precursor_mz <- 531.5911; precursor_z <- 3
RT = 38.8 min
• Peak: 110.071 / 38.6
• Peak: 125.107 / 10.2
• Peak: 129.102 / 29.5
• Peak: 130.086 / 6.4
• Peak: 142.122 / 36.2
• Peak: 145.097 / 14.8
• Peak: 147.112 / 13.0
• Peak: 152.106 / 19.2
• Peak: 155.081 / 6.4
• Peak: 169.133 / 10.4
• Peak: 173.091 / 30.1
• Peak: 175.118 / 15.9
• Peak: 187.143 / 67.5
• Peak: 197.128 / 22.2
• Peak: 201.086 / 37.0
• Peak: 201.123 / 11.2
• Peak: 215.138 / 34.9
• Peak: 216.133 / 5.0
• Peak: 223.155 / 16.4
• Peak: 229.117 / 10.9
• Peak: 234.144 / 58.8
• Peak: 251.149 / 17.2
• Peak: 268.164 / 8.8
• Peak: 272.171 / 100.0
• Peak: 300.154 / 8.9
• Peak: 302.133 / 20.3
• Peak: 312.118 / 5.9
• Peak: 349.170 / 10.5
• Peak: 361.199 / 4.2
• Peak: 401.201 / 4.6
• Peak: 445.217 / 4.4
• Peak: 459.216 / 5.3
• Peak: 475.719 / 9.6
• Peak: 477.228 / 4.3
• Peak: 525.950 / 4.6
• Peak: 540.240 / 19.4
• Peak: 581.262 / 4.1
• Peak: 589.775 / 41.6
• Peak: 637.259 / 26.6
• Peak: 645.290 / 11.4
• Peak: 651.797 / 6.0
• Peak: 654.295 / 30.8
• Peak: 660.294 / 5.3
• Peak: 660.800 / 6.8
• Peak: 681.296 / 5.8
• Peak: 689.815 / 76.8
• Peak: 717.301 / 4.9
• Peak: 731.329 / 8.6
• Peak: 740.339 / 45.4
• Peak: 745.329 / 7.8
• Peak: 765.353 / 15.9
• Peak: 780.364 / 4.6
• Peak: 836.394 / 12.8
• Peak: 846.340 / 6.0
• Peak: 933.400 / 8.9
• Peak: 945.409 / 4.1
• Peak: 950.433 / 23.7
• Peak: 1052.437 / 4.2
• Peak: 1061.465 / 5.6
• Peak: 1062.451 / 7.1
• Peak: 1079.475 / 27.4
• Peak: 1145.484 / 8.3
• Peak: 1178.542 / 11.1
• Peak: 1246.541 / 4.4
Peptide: LTAEVENAKC[+57.0215]QN[+0.9840]SK
Probability correct: 99%
Chemical formula: C64H109N19O26S
Share of listed intensity explained: 70%
Bonds covered: 13 of 13
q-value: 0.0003
Measured neutral mass: 1591.751 Da
Order not shown by the fragments: none
Annotation:
• Peak: 110.071 / 38.6 <unknown>
• Peak: 125.107 / 10.2 <unknown>
• Peak: 129.102 / 29.5 <y1-H2O>
• Peak: 130.086 / 6.4 <y1-NH3>
• Peak: 142.122 / 36.2 <unknown>
• Peak: 145.097 / 14.8 <internal-TA-CO>
• Peak: 147.112 / 13.0 <y1>
• Peak: 152.106 / 19.2 <unknown>
• Peak: 155.081 / 6.4 <internal-TA-H2O>
• Peak: 169.133 / 10.4 <unknown>
• Peak: 173.091 / 30.1 <internal-TA>
• Peak: 175.118 / 15.9 <unknown>
• Peak: 187.143 / 67.5 <a2>
• Peak: 197.128 / 22.2 <b2-H2O>
• Peak: 201.086 / 37.0 <internal-AE>
• Peak: 201.123 / 11.2 <internal-EV-CO>
• Peak: 215.138 / 34.9 <b2>
• Peak: 216.133 / 5.0 <y2-H2O>
• Peak: 223.155 / 16.4 <unknown>
• Peak: 229.117 / 10.9 <internal-EV>
• Peak: 234.144 / 58.8 <y2>
• Peak: 251.149 / 17.2 <unknown>
• Peak: 268.164 / 8.8 <b3-H2O>
• Peak: 272.171 / 100.0 <unknown>
• Peak: 300.154 / 8.9 <internal-AEV>
• Peak: 302.133 / 20.3 <internal-TAE>
• Peak: 312.118 / 5.9 <unknown>
• Peak: 349.170 / 10.5 <y3>
• Peak: 361.199 / 4.2 <unknown>
• Peak: 401.201 / 4.6 <internal-TAEV>
• Peak: 445.217 / 4.4 <unknown>
• Peak: 459.216 / 5.3 <y4-H2O>
• Peak: 475.719 / 9.6 <y8²⁺>
• Peak: 477.228 / 4.3 <y4>
• Peak: 525.950 / 4.6 <unknown>
• Peak: 540.240 / 19.4 <y9²⁺>
• Peak: 581.262 / 4.1 <y10-NH3²⁺>
• Peak: 589.775 / 41.6 <y10²⁺>
• Peak: 637.259 / 26.6 <y5>
• Peak: 645.290 / 11.4 <y11-H2O²⁺>
• Peak: 651.797 / 6.0 <unknown>
• Peak: 654.295 / 30.8 <y11²⁺>
• Peak: 660.294 / 5.3 <unknown>
• Peak: 660.800 / 6.8 <unknown>
• Peak: 681.296 / 5.8 <y12-NH3²⁺>
• Peak: 689.815 / 76.8 <y12²⁺>
• Peak: 717.301 / 4.9 <unknown>
• Peak: 731.329 / 8.6 <y13-H2O²⁺>
• Peak: 740.339 / 45.4 <y13²⁺>
• Peak: 745.329 / 7.8 <unknown>
• Peak: 765.353 / 15.9 <y6>
• Peak: 780.364 / 4.6 <unknown>
• Peak: 836.394 / 12.8 <y7>
• Peak: 846.340 / 6.0 <unknown>
• Peak: 933.400 / 8.9 <y8-NH3>
• Peak: 945.409 / 4.1 <unknown>
• Peak: 950.433 / 23.7 <y8>
• Peak: 1052.437 / 4.2 <unknown>
• Peak: 1061.465 / 5.6 <y9-H2O>
• Peak: 1062.451 / 7.1 <y9-NH3>
• Peak: 1079.475 / 27.4 <y9>
• Peak: 1145.484 / 8.3 <unknown>
• Peak: 1178.542 / 11.1 <y10>
• Peak: 1246.541 / 4.4 <unknown>

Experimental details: Organisms in this study: Homo sapiens and Mus musculus. Cleavage enzyme: trypsin. What were the spectra measured on? Q Exactive.